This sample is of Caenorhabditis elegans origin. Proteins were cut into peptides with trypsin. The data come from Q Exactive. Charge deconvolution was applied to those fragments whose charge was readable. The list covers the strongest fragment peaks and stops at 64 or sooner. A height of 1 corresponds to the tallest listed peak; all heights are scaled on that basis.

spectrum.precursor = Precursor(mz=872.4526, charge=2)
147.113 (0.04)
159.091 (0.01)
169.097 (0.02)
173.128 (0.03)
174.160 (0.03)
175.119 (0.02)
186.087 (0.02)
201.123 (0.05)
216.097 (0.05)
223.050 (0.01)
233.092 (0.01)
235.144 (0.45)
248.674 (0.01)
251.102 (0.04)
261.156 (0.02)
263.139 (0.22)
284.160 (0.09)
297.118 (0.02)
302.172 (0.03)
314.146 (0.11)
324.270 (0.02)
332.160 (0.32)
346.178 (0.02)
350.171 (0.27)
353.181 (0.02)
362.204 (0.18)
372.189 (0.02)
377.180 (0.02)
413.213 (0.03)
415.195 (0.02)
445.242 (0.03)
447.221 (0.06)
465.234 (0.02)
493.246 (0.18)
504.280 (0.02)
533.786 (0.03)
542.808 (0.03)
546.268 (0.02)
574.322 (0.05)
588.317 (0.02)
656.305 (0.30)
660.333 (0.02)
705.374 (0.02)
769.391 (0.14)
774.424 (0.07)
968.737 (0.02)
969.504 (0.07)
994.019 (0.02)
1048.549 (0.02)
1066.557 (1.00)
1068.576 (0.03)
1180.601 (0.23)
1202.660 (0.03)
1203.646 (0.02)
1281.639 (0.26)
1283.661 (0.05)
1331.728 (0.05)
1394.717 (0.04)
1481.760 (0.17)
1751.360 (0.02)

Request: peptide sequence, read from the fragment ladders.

The neutral mass calculated from the precursor m/z 872.4526 and charge 2+ is 1742.891 Da.

Beginning at water plus a proton (19.018), read the y ions from the C-terminus:
y1 147.113: +128.095 = K
y3 362.204: +215.091 = a gap consistent with N + T, or Q + S
y4 493.246: +131.042 = M
y5 656.305: +163.059 = Y
y6 769.391: +113.086 = L/I
y8 969.504: +200.113 = a gap consistent with L/I + S, or T + V
y9 1066.557: +97.053 = P
y10 1180.601: +114.044 = N
y11 1281.639: +101.038 = T
y12 1394.717: +113.078 = L/I
y13 1481.760: +87.043 = S
The last y ion falls 262.14 short of MH+, which corresponds to a gap consistent with V + Y

b fragments, read from the N-terminus, starting with one proton (1.007):
b2 263.139: +262.132 = a gap consistent with V + Y
b3 350.171: +87.032 = S

What the steps support is {262.132}SLTNP{200.113}LYM{215.091}K; they leave the rest open. Any L could be I.

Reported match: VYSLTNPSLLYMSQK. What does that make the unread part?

Gap 262.132 -> VY (262.132)
Gap 200.113 -> SL (200.116)
Gap 215.091 -> SQ (215.091)
The whole peptide comes to 1742.891 Da, against 1742.891 measured.

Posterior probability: 99%
Explained peaks: 147.113 [y1] | 362.204 [y3] | 493.246 [y4] | 656.305 [y5] | 769.391 [y6] | 969.504 [y8] | 1066.557 [y9] | 533.786 [y9++] | 1180.601 [y10] | 1281.639 [y11] | 1394.717 [y12] | 1481.760 [y13] | 263.139 [b2] | 350.171 [b3] | 1048.549 [y9-H2O] | 332.160 [b3-H2O] | 445.242 [b4-H2O] | 660.333 [b6-H2O] | 235.144 [a2] | 173.128 [internal SL-CO] | 201.123 [internal SL] | 216.097 [internal TN] | 233.092 [internal YS-H2O] | 251.102 [internal YS] | 284.160 [internal SLT-H2O] | 302.172 [internal SLT] | 465.234 [internal YSLT] | 574.322 [internal PSLLY]